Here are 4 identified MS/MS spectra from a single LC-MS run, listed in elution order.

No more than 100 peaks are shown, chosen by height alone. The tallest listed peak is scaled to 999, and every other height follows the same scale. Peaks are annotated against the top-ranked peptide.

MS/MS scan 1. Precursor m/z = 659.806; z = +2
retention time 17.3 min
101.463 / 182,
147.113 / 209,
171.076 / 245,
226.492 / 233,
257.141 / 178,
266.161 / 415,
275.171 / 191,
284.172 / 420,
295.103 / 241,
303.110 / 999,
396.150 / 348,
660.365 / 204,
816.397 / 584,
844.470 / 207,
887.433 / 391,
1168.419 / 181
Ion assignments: 147.113 y1 +K, 284.172 y2 +H, 816.397 y7, 887.433 y8 +A, 266.161 y2-H2O
Best candidate: ESNTAGNDVFHK
Probability: 0.90
Close rivals: none in contention
Chemical formula: C55H83N17O21
Backbone bonds with an ion: 4 of 11
Protein match: Chloride intracellular channel protein 3 (CLIC3, O95833)
Neutral mass: 1317.597 Da

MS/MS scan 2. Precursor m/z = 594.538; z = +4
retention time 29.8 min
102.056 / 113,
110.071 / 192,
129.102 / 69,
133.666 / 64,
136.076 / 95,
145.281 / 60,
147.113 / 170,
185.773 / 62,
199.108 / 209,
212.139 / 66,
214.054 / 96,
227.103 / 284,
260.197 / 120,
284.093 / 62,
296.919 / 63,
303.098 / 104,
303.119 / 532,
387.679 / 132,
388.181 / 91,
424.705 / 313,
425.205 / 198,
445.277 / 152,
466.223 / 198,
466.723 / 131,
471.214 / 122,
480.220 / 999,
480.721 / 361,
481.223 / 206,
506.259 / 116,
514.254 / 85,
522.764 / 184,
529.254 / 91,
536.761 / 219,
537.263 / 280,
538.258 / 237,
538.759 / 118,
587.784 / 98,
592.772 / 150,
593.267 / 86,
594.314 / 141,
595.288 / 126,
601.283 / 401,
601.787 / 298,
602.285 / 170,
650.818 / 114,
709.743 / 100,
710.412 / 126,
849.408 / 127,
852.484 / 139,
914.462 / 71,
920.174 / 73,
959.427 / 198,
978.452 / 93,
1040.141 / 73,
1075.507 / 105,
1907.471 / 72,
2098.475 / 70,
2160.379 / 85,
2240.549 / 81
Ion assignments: 147.113 y1 +K, 260.197 y2 +L, 445.277 y4 +GQ, 849.408 y7 +EQM[Oxidation], 978.452 y8 +E, 1075.507 y9 +P, 538.258 y9^2, 387.679 b6^2, 959.427 b8 +GQ, 480.220 b8^2, 536.761 b9^2 +L, 601.283 b10^2 +E, 650.818 b11^2 +V, 129.102 y1-H2O, 914.462 y8-CH4SO, 506.259 y9-CH4SO^2, 529.254 y9-H2O^2, 471.214 b8-H2O^2, 592.772 b10-NH3^2, 199.108 int PE-CO, 227.103 int PE, 102.056 imm(E), 110.071 imm(H), 388.181 b6^2+i, 480.721 b8^2+i, 481.223 b8^2+2i, 537.263 b9^2+i, 538.759 y9^2+i, 601.787 b10^2+i, 602.285 b10^2+2i
Best candidate: HLEHQEGQLEVPEEQM[Oxidation]GQLK
Probability: 0.99
Close rivals: none in contention
Chemical formula: C100H159N29O36S
Backbone bonds with an ion: 10 of 19
Protein match: Involucrin (IVL, P07476)
Neutral mass: 2374.123 Da

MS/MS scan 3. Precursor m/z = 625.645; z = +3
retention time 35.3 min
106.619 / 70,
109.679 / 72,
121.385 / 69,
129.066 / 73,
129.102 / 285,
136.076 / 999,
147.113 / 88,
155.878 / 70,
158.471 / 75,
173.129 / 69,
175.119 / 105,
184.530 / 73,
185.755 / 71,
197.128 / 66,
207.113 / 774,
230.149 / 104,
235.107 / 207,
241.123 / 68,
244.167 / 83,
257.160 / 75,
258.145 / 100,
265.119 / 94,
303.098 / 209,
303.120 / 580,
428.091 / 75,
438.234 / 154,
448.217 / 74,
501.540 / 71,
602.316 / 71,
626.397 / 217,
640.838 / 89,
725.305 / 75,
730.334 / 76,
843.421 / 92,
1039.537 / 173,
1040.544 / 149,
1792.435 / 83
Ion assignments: 147.113 y1 +K, 438.234 y3 +YQ, 730.334 y5 +EY, 843.421 y6 +L, 1039.537 y8 +PV, 235.107 b2 +AY, 129.102 y1-H2O, 257.160 y2-H2O, 258.145 y2-NH3, 207.113 a2, 197.128 int PV, 230.149 int TK, 602.316 int PVLEY, 136.076 imm(Y), 1040.544 y8+i
Best candidate: AYEDQTKPVLEYYQK
Probability: 0.90
Close rivals: none in contention
Chemical formula: C86H127N19O28
Backbone bonds with an ion: 6 of 14
Protein match: GTP:AMP phosphotransferase AK3, mitochondrial (AK3, Q9UIJ7)
Neutral mass: 1873.913 Da

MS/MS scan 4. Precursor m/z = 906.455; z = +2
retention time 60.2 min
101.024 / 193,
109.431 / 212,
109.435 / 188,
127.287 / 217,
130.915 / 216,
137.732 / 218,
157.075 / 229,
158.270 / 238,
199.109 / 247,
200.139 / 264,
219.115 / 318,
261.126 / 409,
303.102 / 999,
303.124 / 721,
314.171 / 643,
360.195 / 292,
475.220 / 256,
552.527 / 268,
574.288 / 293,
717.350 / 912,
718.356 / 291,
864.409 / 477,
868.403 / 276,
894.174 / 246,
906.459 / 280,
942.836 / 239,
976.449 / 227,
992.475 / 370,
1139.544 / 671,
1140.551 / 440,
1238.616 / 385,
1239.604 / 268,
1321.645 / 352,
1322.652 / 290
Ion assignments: 717.350 y6, 864.409 y7 +F, 992.475 y8 +Q, 1139.544 y9 +F, 1238.616 y10 +V, 314.171 b3 +VDV, 574.288 b5 +IM[Oxidation], 1321.645 y11-CH4SO, 360.195 int VIM[Oxidation], 475.220 int DVIM[Oxidation], 718.356 y6+i, 1140.551 y9+i, 1322.652 y11-CH4SO+i
Best candidate: VDVIM[Oxidation]VFQFPSTEQR
Probability: 0.90
Close rivals: none in contention
Chemical formula: C81H126N20O25S
Backbone bonds with an ion: 6 of 14
Protein match: Transmembrane protease serine 11A (TMPRSS11A, Q6ZMR5)
Neutral mass: 1810.895 Da

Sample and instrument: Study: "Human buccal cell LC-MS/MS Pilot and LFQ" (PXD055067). The sample analysed here came from Homo sapiens. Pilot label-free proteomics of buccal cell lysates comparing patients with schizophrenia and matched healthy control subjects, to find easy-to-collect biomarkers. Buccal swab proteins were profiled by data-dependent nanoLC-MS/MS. Sample details: material: buccal epithelial cells; clinical group: schizophrenia. Digestion enzyme: trypsin. Data were collected with HCD fragmentation on Q Exactive HF-X.